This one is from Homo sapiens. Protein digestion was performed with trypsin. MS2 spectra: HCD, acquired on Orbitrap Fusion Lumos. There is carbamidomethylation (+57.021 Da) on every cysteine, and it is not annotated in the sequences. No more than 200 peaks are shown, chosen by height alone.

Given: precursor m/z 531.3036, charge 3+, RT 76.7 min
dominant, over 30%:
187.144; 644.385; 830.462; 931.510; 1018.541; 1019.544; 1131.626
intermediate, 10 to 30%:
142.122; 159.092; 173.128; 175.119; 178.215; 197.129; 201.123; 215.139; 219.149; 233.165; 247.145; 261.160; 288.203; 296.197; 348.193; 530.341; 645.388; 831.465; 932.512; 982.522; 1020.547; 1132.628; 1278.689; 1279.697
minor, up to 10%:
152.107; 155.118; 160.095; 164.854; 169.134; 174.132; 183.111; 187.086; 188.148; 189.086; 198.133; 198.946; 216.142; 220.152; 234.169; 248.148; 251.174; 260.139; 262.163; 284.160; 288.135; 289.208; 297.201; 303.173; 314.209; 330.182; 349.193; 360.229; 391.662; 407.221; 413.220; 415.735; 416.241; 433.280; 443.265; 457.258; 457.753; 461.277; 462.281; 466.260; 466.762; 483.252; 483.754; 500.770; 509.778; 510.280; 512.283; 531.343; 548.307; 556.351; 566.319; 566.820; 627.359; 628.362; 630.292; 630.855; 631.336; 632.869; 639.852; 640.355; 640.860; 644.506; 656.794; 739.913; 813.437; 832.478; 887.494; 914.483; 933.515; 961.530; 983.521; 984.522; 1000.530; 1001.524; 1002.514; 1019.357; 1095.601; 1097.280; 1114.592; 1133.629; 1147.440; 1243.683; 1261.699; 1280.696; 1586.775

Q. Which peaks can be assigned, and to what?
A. 175.12 = y1 | 288.20 = y2 | 644.39 = y4 | 830.46 = y5 | 415.74 = y5++ | 931.51 = y6 | 466.26 = y6++ | 1018.54 = y7 | 509.78 = y7++ | 1131.63 = y8 | 566.32 = y8++ | 1278.69 = y9 | 639.85 = y9++ | 739.91 = y11++ | 215.14 = b2 | 314.21 = b3 | 461.28 = b4 | 627.36 = y4-NH3 | 813.44 = y5-NH3 | 407.22 = y5-NH3++ | 914.48 = y6-NH3 | 457.26 = y6-H2O++ | 457.75 = y6-NH3++ | 1000.53 = y7-H2O | 1001.52 = y7-NH3 | 500.77 = y7-H2O++ | 1114.59 = y8-NH3 | 630.86 = y9-H2O++ | 631.34 = y9-NH3++ | 197.13 = b2-H2O | 296.20 = b3-H2O | 443.27 = b4-H2O | 556.35 = b5-H2O | 187.14 = a2 | 433.28 = a4 | 173.13 = internal TV-CO | 183.11 = internal TV-H2O | 189.09 = internal ST | 201.12 = internal TV | 219.15 = internal VF-CO | 233.17 = internal FL-CO | 247.15 = internal VF | 260.14 = internal TW-CO | 261.16 = internal FL | 288.14 = internal TW | 330.18 = internal TVF-H2O | 348.19 = internal TVF | 360.23 = internal VFL | 159.09 = imm W | 160.10 = imm W iso1 | 174.13 = internal TV-CO iso1 | 188.15 = a2 iso1 | 198.13 = b2-H2O iso1 | 216.14 = b2 iso1 | 220.15 = internal VF-CO iso1 | 234.17 = internal FL-CO iso1 | 248.15 = internal VF iso1 | 262.16 = internal FL iso1 | 289.21 = y2 iso1 | 297.20 = b3-H2O iso1 | 349.19 = internal TVF iso1 | 416.24 = y5++ iso1 | 462.28 = b4 iso1 | 466.76 = y6++ iso1 | 510.28 = y7++ iso1 | 566.82 = y8++ iso1 | 628.36 = y4-NH3 iso1 | 640.36 = y9++ iso1 | 640.86 = y9++ iso2 | 645.39 = y4 iso1 | 831.47 = y5 iso1 | 932.51 = y6 iso1 | 933.52 = y6 iso2 | 1019.54 = y7 iso1 | 1020.55 = y7 iso2 | 1132.63 = y8 iso1 | 1133.63 = y8 iso2 | 1279.70 = y9 iso1 | 1280.70 = y9 iso2

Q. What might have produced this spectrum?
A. ITVFLSTWNK[GG]LR - high, 99%

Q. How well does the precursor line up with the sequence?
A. Theory gives m/z 531.3033; the error is then +0.5 ppm.

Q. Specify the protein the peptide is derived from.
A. E3 ubiquitin-protein ligase RNF213 (RNF213, Q63HN8), residues 4829 to 4840.

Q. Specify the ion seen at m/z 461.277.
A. m/z 461.277 corresponds to b4, i.e. the first 4 residues (ITVF), charge 1+.